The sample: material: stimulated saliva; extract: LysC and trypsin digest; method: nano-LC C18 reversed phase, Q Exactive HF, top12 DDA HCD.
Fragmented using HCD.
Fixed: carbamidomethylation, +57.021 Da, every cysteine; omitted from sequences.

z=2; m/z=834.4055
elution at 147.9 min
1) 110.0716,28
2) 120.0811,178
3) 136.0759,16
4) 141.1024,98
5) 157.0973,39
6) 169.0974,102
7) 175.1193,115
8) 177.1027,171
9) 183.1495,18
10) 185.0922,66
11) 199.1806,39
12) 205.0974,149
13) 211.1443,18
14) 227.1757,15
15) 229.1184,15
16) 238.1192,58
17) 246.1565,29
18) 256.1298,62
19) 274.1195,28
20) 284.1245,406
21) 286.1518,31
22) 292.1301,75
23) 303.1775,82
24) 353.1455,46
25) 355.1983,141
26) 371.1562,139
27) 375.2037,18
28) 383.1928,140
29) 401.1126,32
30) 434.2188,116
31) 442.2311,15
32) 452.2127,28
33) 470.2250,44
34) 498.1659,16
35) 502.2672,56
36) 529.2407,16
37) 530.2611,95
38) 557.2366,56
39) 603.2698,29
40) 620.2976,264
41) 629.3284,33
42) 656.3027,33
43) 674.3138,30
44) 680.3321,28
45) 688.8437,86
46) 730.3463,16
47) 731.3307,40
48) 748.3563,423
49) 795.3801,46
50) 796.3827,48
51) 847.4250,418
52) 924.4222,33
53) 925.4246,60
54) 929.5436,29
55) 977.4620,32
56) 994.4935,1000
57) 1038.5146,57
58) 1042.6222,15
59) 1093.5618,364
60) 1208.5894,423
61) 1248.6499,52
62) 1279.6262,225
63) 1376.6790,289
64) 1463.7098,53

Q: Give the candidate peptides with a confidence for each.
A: GFSPADVFVQWMQR, 99%

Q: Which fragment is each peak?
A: {"120.0811": "imm F", "141.1024": "int. PA-CO", "157.0973": "int. SP-CO", "169.0974": "int. PA", "175.1193": "y1", "177.1027": "a2", "185.0922": "int. SP", "205.0974": "b2", "238.1192": "int. SPA-H2O", "256.1298": "int. SPA", "274.1195": "b3-H2O", "284.1245": "int. PAD", "286.1518": "y2-NH3", "292.1301": "b3", "303.1775": "y2", "371.1562": "int. SPAD", "375.2037": "int. FVQ", "383.1928": "int. PADV", "434.2188": "y3", "530.2611": "int. PADVF", "557.2366": "b6-H2O", "603.2698": "y4-NH3", "620.2976": "y4", "629.3284": "int. PADVFV", "656.3027": "b7-H2O", "674.3138": "b7", "680.3321": "y11-NH3(2+)", "688.8437": "y11(2+)", "731.3307": "y5-NH3", "748.3563": "y5", "847.4250": "y6", "977.4620": "y7-NH3", "994.4935": "y7", "1093.5618": "y8", "1208.5894": "y9", "1279.6262": "y10", "1376.6790": "y11", "1463.7098": "y12"}

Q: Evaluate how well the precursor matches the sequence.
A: The error is +2.3 ppm, given a calculated m/z of 834.4036.

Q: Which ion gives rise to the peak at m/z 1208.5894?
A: The annotation at m/z 1208.5894 is y9, which stands for the last 9 residues (DVFVQWMQR), charge 1+.

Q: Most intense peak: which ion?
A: At m/z 994.4935: y7, corresponding to the last 7 residues (FVQWMQR), charge 1+.